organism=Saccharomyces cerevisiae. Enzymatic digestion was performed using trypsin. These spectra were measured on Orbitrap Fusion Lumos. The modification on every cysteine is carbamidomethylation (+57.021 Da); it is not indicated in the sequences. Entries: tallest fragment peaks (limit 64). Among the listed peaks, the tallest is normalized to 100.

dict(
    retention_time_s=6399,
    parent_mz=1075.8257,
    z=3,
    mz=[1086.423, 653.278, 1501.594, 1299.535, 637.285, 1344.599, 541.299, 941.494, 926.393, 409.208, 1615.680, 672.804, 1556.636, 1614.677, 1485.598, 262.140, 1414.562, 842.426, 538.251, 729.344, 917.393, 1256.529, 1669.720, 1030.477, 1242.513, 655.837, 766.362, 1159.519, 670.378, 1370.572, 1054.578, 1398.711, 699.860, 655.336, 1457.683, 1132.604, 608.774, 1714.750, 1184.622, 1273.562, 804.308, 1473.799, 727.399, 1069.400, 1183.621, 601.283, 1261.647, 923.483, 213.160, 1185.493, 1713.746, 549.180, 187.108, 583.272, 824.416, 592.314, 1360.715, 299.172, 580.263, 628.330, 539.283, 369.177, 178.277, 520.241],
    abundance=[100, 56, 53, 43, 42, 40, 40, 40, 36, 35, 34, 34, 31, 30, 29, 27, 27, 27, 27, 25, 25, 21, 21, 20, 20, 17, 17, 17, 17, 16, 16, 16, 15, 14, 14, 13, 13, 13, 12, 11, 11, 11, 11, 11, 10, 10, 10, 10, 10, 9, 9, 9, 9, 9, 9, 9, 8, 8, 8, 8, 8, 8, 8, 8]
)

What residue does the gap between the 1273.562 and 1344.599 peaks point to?
The residue mass of alanine (A) is 71.037, which matches the gap of 71.037.

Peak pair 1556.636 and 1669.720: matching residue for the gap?
A gap of 113.084 fits leucine or isoleucine (L/I), residue mass 113.084.

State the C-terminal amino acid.
Lysine, symbol K.

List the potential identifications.
DPVTDEM(+15.99)ILEGGALVLADNGICCIDEFDK (confidence 98%)

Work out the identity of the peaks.
ion	m/z
int(LV)	213.160
y2	262.140
int(GGAL)	299.172
y3	409.208
y4-H2O	520.241
y4	538.251
int(CCID)	549.180
y5	653.278
y6	766.362
b7	804.308
b8	917.393
y7	926.393
b9	1030.477
y8-NH3	1069.400
y8	1086.423
b10	1159.519
y10	1256.529
b12	1273.562
b13	1344.599
y11	1370.572
b14	1457.683
y12	1485.598
y13	1556.636
y14	1669.720

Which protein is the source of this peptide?
DNA replication licensing factor MCM7 (MCM7, P38132), residues 500 to 528.

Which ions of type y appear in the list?
y2, y3, y4, y5, y6, y7, y8, y10, y11, y12, y13 and y14.

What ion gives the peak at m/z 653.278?
m/z 653.278 is labelled y5, which refers to the last 5 residues (DEFDK), charge 1+.

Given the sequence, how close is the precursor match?
The computed m/z is 1075.8261; the error is therefore -0.3 ppm.